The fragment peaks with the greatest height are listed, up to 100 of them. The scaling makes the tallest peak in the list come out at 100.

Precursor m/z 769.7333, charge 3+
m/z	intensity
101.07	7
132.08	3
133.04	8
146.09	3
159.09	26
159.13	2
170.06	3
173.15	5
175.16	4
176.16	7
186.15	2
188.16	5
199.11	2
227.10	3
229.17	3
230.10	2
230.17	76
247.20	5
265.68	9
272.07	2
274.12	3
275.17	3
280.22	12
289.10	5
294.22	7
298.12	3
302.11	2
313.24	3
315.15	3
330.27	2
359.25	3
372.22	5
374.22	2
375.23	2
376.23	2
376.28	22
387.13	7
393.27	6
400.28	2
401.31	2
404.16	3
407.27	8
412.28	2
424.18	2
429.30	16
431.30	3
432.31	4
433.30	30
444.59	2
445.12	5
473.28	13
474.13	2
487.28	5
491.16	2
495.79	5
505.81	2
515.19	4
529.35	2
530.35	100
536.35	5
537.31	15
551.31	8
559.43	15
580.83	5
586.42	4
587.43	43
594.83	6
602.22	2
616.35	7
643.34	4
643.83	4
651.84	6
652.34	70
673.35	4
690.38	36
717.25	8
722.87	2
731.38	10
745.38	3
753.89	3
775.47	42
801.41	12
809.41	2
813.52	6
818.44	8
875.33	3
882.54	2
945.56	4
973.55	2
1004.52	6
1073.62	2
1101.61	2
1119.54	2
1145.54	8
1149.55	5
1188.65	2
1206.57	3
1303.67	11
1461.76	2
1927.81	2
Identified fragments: 530.35: y3, 230.17: intact tag, 652.34: b7^2, 587.43: b1, 690.38: y4, 433.30: y2, 159.09: imm. W, 376.28: y1, 559.43: a1, 801.41: y5-NH3, 1303.67: b7, 265.68: y3^2, 407.27: b3^2, 717.25: int. PEC[Carbamidomethyl]QSD, 551.31: b5^2, 818.44: y5, 133.04: imm. C(cam), 294.22: b1^2, 101.07: imm. Q, 387.13: int. PEC[Carbamidomethyl], 594.83: b6^2, 1004.52: y6, 813.52: b3, 289.10: int. C[Carbamidomethyl]Q, 487.28: b4^2, 643.83: b7-NH3^2, 673.35: y4-NH3, 643.34: b7-H2O^2, 515.19: int. PEC[Carbamidomethyl]Q, 945.56: a4, 745.38: b8^2, 274.12: int. DW-CO, 359.25: y1-NH3, 227.10: int. PE, 315.15: int. WQ, 1206.57: y8, 1073.62: a5, 491.16: int. C[Carbamidomethyl]QSD, 973.55: b4, 602.22: int. PEC[Carbamidomethyl]QS, 809.41: b9^2, 1101.61: b5, 1119.54: y7, 1188.65: b6, 199.11: int. PE-CO, 302.11: int. DW
Matches:
  [TMT6plex]-K[TMT6plex]PEC[Carbamidomethyl]QSDWQC[Carbamidomethyl]PGK[TMT6plex], 99%
Precursor mass error: +1.1 ppm
Cleavages seen: 11 of 12
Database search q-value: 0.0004
Source protein: Antileukoproteinase (SLPI, P03973)
Taxon: Homo sapiens
Measured neutral mass: 2306.178 Da

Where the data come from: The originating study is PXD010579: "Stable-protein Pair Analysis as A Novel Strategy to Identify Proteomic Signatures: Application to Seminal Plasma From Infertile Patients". Organism: Homo sapiens. Sample conditions: material: seminal plasma. Digest: trypsin. Fragmentation was carried out by HCD, with LTQ Orbitrap Velos as the instrument.